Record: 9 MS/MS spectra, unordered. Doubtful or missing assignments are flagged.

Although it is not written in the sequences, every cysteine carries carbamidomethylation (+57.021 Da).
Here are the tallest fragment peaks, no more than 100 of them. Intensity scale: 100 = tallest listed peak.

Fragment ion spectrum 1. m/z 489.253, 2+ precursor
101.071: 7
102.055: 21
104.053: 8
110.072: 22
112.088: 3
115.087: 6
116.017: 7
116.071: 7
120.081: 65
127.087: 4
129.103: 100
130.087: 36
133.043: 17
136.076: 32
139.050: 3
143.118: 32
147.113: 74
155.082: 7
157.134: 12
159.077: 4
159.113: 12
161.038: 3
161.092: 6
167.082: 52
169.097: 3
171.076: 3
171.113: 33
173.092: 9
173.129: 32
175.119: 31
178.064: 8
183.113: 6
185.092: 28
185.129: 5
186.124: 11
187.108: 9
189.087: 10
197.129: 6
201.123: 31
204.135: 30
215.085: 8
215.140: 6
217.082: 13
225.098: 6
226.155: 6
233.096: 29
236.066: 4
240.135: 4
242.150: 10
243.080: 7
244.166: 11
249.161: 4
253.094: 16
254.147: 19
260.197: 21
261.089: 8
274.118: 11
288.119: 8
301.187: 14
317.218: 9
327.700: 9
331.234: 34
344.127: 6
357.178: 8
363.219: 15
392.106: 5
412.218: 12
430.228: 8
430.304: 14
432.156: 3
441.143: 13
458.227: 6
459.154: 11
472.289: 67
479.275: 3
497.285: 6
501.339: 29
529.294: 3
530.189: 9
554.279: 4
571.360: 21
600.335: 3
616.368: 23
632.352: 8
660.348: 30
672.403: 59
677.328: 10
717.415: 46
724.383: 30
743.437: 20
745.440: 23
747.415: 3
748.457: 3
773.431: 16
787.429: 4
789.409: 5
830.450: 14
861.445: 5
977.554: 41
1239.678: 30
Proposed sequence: EMTDAVALK (0.99)
Residues whose order the peaks leave open: E1-M2
Peak identities:
| m/z | ion |
|---|---|
| 129.103 | y1-H2O+ |
| 147.113 | y1+ |
| 717.415 | y7+ |
| 130.087 | y1-NH3+ |
| 331.234 | y3+ |
| 233.096 | a2+ |
| 501.339 | y5+ |
| 616.368 | y6+ |
| 102.055 | a1+ |
| 260.197 | y2+ |
| 830.450 | y8-H2O+ |
| 430.304 | y4+ |
| 459.154 | b4-H2O+ |
| 242.150 | AVA internal |
| 530.189 | b5-H2O+ |
| 288.119 | TDA internal |
| 261.089 | b2+ |
| 104.053 | imm(M) |
| 357.178 | DAVA internal |
| 243.080 | b2-H2O+ |
| 344.127 | b3-H2O+ |

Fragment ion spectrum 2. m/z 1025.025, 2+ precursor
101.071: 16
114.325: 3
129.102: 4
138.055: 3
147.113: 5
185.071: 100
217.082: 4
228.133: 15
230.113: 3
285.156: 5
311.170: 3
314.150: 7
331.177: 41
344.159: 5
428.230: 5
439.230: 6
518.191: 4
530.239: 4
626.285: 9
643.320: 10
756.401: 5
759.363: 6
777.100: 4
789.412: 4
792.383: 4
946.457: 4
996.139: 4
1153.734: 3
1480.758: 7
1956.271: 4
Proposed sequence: no confident match

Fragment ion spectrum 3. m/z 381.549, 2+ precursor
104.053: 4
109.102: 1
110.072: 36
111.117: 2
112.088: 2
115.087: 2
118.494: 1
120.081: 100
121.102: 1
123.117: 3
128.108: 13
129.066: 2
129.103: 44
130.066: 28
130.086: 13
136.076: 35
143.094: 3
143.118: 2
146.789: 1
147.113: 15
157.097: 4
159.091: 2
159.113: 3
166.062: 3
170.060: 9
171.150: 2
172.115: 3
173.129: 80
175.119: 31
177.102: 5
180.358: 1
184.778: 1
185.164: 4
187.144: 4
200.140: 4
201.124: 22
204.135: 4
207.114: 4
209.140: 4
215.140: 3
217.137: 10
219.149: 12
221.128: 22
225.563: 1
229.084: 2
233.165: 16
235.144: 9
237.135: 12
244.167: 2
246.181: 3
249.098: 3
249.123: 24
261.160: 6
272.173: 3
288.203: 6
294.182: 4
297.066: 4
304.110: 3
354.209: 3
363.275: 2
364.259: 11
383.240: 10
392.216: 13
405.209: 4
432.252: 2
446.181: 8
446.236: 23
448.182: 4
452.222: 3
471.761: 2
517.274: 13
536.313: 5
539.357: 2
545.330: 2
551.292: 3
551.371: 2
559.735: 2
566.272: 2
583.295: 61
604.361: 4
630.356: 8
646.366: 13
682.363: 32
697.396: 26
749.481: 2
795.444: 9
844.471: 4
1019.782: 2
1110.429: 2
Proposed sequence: unidentified

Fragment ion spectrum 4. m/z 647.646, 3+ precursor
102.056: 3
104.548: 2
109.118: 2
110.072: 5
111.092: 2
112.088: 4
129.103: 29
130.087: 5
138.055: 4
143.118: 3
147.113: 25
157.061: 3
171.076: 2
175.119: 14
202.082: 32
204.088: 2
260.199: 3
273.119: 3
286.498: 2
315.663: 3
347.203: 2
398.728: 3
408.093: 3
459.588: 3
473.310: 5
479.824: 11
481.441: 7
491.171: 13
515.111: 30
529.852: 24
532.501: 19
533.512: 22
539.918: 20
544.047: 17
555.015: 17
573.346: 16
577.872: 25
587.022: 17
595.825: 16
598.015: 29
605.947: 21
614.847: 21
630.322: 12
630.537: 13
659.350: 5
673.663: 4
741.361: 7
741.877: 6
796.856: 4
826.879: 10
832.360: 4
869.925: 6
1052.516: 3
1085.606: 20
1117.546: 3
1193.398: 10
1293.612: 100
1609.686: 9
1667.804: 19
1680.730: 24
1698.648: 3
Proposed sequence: none found

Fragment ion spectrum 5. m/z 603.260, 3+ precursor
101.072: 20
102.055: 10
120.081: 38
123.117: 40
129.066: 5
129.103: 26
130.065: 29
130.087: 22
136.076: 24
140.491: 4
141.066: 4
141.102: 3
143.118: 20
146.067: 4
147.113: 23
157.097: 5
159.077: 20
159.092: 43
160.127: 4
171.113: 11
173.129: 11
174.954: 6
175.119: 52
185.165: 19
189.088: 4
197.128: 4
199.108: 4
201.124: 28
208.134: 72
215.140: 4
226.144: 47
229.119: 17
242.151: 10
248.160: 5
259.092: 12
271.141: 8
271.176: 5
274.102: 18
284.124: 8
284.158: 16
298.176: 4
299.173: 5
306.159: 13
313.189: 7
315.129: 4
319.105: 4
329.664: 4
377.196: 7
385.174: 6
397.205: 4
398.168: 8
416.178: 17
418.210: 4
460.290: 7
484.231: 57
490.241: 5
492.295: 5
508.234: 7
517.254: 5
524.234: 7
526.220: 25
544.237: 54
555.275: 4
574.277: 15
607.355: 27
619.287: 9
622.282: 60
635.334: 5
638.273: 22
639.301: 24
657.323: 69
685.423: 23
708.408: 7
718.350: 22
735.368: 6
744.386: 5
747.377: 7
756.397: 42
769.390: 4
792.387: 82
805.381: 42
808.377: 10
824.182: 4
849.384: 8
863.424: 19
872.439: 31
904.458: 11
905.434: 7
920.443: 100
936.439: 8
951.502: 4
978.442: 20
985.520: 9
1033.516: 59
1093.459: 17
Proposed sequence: unknown

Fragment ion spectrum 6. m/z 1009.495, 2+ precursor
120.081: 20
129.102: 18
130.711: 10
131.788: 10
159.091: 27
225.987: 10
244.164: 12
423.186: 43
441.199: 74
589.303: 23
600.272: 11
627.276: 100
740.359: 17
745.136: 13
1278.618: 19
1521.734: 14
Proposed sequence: unidentified

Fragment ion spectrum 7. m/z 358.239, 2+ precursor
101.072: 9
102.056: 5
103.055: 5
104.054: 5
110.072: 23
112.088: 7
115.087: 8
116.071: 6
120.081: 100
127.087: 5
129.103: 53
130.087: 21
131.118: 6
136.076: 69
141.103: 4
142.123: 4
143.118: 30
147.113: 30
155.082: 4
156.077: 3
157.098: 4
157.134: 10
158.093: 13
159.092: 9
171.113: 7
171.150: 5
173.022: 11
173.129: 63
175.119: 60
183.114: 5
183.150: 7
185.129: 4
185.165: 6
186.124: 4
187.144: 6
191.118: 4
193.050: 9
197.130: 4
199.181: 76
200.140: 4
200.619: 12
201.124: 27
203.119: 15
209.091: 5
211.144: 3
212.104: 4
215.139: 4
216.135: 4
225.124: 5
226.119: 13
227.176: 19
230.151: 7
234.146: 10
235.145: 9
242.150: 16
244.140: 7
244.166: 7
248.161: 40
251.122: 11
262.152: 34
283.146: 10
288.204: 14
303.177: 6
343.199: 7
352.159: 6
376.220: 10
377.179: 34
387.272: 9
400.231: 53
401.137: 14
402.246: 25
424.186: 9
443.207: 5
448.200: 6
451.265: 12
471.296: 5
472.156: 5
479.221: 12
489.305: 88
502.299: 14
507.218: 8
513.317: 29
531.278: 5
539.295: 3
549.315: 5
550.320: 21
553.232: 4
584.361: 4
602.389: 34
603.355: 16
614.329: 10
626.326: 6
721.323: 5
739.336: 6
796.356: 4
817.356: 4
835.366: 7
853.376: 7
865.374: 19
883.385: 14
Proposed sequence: LLLAASK (0.80); or another sequence or form (0.20)
Peak identities:
| m/z | ion |
|---|---|
| 489.305 | y5+ |
| 199.181 | a2+ |
| 129.103 | y1-H2O+ |
| 602.389 | y6+ |
| 147.113 | y1+ |
| 130.087 | y1-NH3+ |
| 227.176 | b2+ |
| 234.146 | y2+ |
| 376.220 | y4+ |
| 471.296 | y5-H2O+ |
| 216.135 | y2-H2O+ |

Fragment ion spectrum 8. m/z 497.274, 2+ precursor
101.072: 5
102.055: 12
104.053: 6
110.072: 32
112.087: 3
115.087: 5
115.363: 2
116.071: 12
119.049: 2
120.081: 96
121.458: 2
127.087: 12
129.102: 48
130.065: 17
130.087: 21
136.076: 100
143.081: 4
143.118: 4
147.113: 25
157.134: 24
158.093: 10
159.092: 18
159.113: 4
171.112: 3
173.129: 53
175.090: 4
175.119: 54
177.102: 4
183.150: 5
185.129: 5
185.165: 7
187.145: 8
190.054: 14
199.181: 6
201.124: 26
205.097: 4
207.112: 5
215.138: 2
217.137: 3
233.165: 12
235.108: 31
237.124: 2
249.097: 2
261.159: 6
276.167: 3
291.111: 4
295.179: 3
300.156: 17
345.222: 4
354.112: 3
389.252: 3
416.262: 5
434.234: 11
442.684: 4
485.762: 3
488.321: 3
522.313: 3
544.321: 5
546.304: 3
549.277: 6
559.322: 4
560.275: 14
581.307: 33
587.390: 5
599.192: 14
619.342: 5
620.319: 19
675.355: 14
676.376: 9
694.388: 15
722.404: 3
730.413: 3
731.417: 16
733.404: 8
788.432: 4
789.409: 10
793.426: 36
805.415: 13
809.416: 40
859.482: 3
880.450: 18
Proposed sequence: LADIFSATR (0.90)
Residues whose order the peaks leave open: S6-A7
Peak identities:
| m/z | ion |
|---|---|
| 120.081 | imm(F) |
| 175.119 | y1+ |
| 809.416 | y7+ |
| 581.307 | y5+ |
| 157.134 | a2+ |
| 880.450 | y8+ |
| 300.156 | b3+ |
| 694.388 | y6+ |
| 434.234 | y4+ |
| 158.093 | y1-NH3+ |
| 676.376 | y6-H2O+ |
| 185.129 | b2+ |
| 112.087 | imm(R-NH3) |
| 276.167 | y2+ |

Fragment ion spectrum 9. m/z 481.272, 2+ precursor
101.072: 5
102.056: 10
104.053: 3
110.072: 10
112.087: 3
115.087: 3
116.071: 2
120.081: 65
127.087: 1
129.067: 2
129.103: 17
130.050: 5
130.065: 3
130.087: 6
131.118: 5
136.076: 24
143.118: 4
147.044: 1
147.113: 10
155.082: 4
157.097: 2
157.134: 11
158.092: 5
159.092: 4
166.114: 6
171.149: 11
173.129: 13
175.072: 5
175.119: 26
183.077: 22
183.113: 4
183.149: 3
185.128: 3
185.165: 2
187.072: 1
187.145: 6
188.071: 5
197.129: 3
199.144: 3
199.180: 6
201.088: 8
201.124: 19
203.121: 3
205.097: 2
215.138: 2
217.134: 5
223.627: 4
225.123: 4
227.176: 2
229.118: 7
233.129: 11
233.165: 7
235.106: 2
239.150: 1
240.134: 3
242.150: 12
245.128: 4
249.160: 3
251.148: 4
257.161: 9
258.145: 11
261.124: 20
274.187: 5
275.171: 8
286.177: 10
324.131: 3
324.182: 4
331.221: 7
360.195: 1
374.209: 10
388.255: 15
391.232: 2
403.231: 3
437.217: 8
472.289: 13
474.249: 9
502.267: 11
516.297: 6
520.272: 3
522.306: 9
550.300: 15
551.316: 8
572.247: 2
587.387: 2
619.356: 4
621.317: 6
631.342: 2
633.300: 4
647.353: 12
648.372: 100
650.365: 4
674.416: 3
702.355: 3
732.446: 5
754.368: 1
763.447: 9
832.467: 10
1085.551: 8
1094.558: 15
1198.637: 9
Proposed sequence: [Acetyl]-SAIPYLQK (0.99)
Residues whose order the peaks leave open: none
Peak identities:
| m/z | ion |
|---|---|
| 648.372 | y5+ |
| 136.076 | imm(Y) |
| 183.077 | b2-H2O+ |
| 129.103 | y1-H2O+ |
| 388.255 | y3+ |
| 502.267 | PYLQ internal |
| 258.145 | y2-NH3+ |
| 374.209 | IPY internal |
| 102.056 | a1+ |
| 147.113 | y1+ |
| 286.177 | a3+ |
| 257.161 | y2-H2O+ |
| 275.171 | y2+ |
| 201.088 | b2+ |
| 551.316 | y4+ |
| 130.087 | y1-NH3+ |
| 101.072 | imm(Q) |
| 130.050 | b1+ |
| 631.342 | y5-NH3+ |

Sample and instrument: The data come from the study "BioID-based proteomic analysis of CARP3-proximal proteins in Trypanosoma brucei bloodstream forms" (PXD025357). Sample: Trypanosoma brucei. The digestion used trypsin. The instrument in this experiment was Q Exactive. Processing: isotope clusters collapsed and converted to charge 1; other peaks left as measured.